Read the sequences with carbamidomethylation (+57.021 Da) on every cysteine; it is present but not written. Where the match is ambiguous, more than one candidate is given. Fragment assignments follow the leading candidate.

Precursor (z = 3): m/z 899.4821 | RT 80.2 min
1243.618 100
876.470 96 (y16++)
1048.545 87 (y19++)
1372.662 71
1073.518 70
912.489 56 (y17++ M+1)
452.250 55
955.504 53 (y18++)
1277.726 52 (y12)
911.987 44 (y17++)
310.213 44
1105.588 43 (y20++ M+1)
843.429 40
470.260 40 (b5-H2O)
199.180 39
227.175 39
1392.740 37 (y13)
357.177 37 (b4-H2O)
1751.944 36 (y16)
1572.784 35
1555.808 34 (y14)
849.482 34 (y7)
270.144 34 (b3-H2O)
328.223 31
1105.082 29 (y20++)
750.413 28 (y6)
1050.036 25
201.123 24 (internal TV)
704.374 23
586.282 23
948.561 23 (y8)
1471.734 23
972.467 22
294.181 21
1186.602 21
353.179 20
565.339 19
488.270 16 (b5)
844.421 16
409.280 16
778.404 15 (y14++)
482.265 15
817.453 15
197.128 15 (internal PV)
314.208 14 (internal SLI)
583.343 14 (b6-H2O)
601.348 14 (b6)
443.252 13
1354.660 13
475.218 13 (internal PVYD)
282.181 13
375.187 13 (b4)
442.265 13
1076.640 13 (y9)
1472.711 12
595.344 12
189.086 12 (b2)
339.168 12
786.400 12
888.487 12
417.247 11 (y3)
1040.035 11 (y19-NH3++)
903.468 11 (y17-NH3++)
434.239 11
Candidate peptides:
1. STVSLIWSAPVYDGGSKVVGYIIER - 99%
Error: +0.9 ppm
Explained intensity: 51%
Protein match: Titin (Ttn, A2ASS6)
Species: Mus musculus
Probably mixed in: ILTVEGLTEGSLYEFK [z=2] - b2 227.175 | y2 294.181 | b3 328.223 | y6 786.400 | y7 843.429 | y8 972.467 | y9 1073.518 | y10 1186.602 | y11 1243.618 | y12 1372.662 | y13 1471.734 | y14 1572.784

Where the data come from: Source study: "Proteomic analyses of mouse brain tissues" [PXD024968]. The sample analysed here came from Mus musculus. Peptides were generated by digestion with trypsin. These are HCD spectra acquired on Q Exactive HF.